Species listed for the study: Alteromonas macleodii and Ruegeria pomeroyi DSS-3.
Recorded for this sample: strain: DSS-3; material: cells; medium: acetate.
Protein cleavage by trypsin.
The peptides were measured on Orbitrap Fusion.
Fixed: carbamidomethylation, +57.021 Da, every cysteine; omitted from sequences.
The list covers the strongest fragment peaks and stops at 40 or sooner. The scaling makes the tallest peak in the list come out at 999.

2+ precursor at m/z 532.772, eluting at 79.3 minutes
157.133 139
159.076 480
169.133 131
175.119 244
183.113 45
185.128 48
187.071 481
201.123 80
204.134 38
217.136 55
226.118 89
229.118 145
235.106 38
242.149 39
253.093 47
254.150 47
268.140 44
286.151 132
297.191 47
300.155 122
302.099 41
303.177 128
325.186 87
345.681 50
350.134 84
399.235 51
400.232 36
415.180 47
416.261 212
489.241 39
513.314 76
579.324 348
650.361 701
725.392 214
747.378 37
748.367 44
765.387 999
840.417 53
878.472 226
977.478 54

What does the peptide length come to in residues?
The peptide is 9 residues long.

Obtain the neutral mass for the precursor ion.
In daltons, 1063.529, from (m/z − 1.00728) × 2.

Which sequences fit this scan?
DALDAYIQR
How sure: firm, 99%

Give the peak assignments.
159.076 (a2) | 175.119 (y1) | 187.071 (b2) | 201.123 (int(LD-CO)) | 229.118 (int(LD)) | 235.106 (int(AY)) | 242.149 (int(IQ)) | 286.151 (y2-NH3) | 300.155 (b3) | 303.177 (y2) | 350.134 (int(DAY)) | 399.235 (y3-NH3) | 415.180 (b4) | 416.261 (y3) | 579.324 (y4) | 650.361 (y5) | 747.378 (y6-H2O) | 748.367 (y6-NH3) | 765.387 (y6) | 878.472 (y7)
Another precursor seems to contribute: ALPGAVIHDPDLAGPR, charge 3, m/z 533.63; its peaks: 185.128 (b2) | 400.232 (y4) | 513.314 (y5) | 725.392 (y7) | 840.417 (y8) | 977.478 (y9)